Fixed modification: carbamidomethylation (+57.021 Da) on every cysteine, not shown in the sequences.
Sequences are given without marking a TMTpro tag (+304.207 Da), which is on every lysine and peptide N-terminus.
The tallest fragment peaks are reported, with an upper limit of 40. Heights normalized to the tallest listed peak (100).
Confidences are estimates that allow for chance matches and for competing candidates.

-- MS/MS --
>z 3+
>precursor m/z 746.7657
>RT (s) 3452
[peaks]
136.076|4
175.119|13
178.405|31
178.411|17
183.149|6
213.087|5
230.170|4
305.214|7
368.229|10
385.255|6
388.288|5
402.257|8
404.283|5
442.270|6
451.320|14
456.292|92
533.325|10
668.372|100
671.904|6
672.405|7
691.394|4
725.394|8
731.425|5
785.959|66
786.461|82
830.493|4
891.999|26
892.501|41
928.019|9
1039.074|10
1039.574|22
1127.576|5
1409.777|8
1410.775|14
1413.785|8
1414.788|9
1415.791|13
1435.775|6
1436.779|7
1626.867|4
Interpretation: VGSVRPLVTELDPDAPIR (confidence 90%)
Modifications: only the fixed ones; Calculated mass: 2237.2704 Da; Explained intensity: 70%; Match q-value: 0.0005; Neutral mass: 2237.275 Da; Order taken from the database: G2-R5, P6-E10, L11-D12, P13-D14, P16-I17
Fragment assignments: y1 at 175.12, DP internal at 213.09, cleaved tag at 305.21, y3-NH3 at 368.23, y3 at 385.26, b5++ at 402.26, b1 at 404.28, b6-NH3++ at 442.27, y4 at 456.29, y6 at 668.37, b10++ at 671.90, b10++ iso1 at 672.41, b12++ at 785.96, b12++ iso1 at 786.46, b14++ at 892.00, b14++ iso1 at 892.50, y13 at 1435.78, y13 iso1 at 1436.78

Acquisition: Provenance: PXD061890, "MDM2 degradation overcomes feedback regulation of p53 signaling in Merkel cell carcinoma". Organism(s): Homo sapiens. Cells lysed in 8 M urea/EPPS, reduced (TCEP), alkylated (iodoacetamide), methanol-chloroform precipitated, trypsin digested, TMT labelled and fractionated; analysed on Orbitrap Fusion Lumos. Peptides were generated by digestion with trypsin. Which instrument and fragmentation? Orbitrap Fusion Lumos and HCD.